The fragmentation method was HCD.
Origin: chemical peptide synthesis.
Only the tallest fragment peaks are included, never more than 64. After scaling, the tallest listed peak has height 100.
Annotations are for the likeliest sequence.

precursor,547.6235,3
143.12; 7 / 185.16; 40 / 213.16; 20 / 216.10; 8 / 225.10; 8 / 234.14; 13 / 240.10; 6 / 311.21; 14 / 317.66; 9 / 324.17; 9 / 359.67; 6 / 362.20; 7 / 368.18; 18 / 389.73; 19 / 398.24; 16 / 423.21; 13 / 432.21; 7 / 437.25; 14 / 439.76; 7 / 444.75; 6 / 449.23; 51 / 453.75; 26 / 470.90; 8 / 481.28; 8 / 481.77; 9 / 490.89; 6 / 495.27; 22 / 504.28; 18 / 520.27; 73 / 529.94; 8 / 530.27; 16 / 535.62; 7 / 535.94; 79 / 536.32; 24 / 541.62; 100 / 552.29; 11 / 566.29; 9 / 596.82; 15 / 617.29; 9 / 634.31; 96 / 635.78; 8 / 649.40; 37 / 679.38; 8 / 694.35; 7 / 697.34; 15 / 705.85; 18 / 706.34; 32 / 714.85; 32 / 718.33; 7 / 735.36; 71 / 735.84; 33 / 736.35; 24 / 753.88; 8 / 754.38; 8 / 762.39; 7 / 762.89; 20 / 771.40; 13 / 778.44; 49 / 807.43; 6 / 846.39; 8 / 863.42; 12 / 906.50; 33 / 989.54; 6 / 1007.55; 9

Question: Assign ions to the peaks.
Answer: 541.62 (precursor-H2O+++), 634.31 (y6), 520.27 (y5), 735.36 (y7), 449.23 (y4), 778.44 (b7), 185.16 (a2), 649.40 (b6), 906.50 (b8), 714.85 (y13++), 706.34 (y13-NH3++), 453.75 (b8++), 536.32 (b5), 495.27 (b9-H2O++), 213.16 (b2), 762.89 (y14-NH3++), 389.73 (b7++), 705.85 (y13-H2O++), 368.18 (y7++), 504.28 (b9++), 596.82 (b11++), 437.25 (b4), 234.14 (y2), 771.40 (y14++), 423.21 (y8-H2O++), 863.42 (y8), 552.29 (b10-H2O++), 617.29 (y6-NH3), 324.17 (int. SHV), 1007.55 (b9), 317.66 (y6++), 846.39 (y8-NH3), 216.10 (int. TN), 225.10 (int. SH), 718.33 (y7-NH3), 762.39 (y14-H2O++), 362.20 (y3), 432.21 (y8++), 359.67 (y7-NH3++), 989.54 (b9-H2O), 444.75 (b8-H2O++)

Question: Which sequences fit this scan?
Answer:
1. VLSHVIEQTNASQSK (prob. 0.99)